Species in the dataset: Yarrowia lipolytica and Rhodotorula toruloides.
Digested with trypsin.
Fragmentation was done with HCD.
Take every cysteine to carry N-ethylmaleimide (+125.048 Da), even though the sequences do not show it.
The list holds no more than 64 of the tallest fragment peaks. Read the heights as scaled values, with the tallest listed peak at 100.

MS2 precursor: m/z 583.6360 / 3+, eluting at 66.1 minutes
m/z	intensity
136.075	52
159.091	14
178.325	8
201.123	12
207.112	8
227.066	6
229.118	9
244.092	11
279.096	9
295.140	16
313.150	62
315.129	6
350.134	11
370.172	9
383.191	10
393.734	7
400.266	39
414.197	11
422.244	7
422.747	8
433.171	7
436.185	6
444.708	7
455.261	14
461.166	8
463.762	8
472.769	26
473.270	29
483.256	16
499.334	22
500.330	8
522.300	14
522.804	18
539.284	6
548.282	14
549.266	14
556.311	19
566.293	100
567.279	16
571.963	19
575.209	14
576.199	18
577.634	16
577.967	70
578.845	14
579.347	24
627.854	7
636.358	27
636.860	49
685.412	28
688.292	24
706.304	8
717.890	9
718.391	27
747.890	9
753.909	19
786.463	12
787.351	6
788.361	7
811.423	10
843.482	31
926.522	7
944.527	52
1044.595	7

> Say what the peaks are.
y3 400.266
y4 499.334
y5 685.412
y6 786.463
y6(2+) 393.734
y7 843.482
y7(2+) 422.244
y8 944.527
y8(2+) 472.769
y9(2+) 522.300
y10(2+) 578.845
y11(2+) 636.358
y12(2+) 717.890
b2 244.092
b3 315.129
b6 706.304
y8-H2O 926.522
y8-H2O(2+) 463.762
b2-NH3 227.066
b4-NH3 461.166
b5-H2O 575.209
b6-H2O 688.292
precursor-H2O(3+) 577.634
internal-VT 201.123
internal-DL 229.118
internal-YD 279.096
internal-DAY 350.134
immonium Y 136.075
immonium W 159.091
y8(2+) isotope 473.270
y9(2+) isotope 522.804

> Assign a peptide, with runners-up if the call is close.
QDAYDLVTGTWVPRK, 99%

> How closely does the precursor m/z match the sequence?
The error is -1.8 ppm relative to the theoretical m/z of 583.6371.

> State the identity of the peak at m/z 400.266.
The identity of the m/z 400.266 peak is y3: the last 3 residues (PRK), charge 1+.

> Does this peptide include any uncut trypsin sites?
1, C-terminal to R14.